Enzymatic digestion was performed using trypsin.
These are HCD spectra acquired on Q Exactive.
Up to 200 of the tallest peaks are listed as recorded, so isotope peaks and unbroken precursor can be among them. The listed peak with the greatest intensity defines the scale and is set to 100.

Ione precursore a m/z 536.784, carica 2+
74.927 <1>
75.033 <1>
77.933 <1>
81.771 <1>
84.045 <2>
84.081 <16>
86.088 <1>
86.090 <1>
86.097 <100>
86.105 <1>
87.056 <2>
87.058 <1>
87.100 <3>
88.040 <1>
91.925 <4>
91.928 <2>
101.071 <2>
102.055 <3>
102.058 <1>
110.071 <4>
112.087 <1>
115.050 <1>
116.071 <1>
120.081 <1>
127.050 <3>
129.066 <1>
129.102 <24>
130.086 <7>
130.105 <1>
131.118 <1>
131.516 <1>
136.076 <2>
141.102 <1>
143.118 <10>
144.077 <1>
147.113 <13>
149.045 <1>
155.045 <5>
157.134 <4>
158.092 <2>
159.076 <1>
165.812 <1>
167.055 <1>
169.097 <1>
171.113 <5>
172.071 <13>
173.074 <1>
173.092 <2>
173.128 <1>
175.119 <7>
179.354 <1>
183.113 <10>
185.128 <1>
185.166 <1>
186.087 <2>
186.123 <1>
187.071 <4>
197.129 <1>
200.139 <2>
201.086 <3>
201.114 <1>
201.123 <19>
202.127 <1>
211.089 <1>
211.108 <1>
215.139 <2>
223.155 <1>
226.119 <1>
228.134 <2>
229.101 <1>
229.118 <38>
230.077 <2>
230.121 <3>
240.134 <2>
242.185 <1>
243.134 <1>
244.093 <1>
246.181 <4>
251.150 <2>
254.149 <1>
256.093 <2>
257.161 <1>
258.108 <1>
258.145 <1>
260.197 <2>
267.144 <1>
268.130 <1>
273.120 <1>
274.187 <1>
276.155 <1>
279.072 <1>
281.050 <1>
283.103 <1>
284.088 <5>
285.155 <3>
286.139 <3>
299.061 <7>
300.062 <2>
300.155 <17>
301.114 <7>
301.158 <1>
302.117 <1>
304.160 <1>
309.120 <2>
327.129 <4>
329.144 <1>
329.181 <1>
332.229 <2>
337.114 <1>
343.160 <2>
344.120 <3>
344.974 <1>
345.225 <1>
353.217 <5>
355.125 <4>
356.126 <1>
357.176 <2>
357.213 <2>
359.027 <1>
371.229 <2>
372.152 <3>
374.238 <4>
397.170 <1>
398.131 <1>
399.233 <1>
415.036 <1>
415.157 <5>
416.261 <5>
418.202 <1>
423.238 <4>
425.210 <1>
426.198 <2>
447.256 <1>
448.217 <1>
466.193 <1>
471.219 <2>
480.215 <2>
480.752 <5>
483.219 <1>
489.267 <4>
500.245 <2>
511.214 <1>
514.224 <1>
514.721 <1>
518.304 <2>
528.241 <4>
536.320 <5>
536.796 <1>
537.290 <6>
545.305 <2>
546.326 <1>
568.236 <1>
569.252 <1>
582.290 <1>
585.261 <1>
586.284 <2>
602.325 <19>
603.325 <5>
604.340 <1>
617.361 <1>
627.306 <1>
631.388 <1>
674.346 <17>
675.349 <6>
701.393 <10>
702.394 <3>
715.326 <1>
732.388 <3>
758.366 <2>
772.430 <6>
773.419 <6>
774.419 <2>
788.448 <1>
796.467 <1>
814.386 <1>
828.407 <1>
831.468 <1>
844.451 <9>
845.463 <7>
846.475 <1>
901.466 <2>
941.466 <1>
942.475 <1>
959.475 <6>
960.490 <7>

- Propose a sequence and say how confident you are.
  IDAVANDNIK
P(correct): 99%

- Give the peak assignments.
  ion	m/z
L/I immonium	86.097
b_2+	229.118
y_1-H2O+	129.102
a_2+	201.123
b_3+	300.155
y_6+	674.346
K-NH3 immonium	84.081
y_1+	147.113
int(AV-CO)	143.118
y_8+	844.451
y_1-NH3+	130.086
y_7+	773.419
y_9+	959.475
y_6+ 13C	675.349
int(ANDN)	415.157
int(AV)	171.113
y_4+	489.267
y_3+	374.238
int(DA)	187.071
int(DAV)	286.139
b_2+ 13C	230.121
int(NDN)	344.120
int(VAN)	285.155
int(NI)	228.134
int(ND)	230.077
N immonium	87.056
y_3-NH3+	357.213
y_7+ 13C	774.419
int(AN)	186.087
y_5-NH3+	586.284
y_2+	260.197
int(DAVA)	357.176
int(NI-CO)	200.139
int(AN-CO)	158.092
int(DNI)	343.160
a_2+ 13C	202.127
b_3+ 13C	301.158
int(DA-CO)	159.076
b_2-H2O+	211.108
y_9-H2O+ 13C	942.475
y_1-H2O+ 13C	130.105
y_9-H2O+	941.466
D immonium	88.040
y_2-H2O+	242.185
Likely also present: GNEAVGEAAVR (2+), giving b_2+ 172.071, y_1+ 175.119, y_2+ 274.187, b_3+ 301.114, y_3+ 345.225, b_4+ 372.152, y_4+ 416.261, b_5+ 471.219, b_6+ 528.241, y_5+ 545.305, y_6+ 602.325, y_7+ 701.393, y_8+ 772.430, y_9+ 901.466